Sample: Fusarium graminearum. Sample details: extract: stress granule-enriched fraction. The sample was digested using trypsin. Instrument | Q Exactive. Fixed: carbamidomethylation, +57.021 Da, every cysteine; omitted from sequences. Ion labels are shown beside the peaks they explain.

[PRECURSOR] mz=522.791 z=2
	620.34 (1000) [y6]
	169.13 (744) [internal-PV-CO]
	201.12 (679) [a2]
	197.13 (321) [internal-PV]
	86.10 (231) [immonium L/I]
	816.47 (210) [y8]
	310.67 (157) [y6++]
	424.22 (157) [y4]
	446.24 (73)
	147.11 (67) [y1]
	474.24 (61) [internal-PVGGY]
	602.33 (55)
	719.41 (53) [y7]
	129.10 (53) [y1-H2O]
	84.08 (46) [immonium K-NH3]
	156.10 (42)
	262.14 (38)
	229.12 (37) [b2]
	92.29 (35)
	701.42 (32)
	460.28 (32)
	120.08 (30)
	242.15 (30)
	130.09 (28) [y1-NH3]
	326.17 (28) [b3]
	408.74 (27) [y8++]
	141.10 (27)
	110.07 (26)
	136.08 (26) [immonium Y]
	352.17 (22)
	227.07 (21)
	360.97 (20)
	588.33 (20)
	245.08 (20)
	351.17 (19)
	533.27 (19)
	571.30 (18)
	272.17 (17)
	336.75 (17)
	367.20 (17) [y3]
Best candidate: DIPVPVGGYK
Conf.: confident
Mods: none
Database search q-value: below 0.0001
Observed mass: 1043.567 Da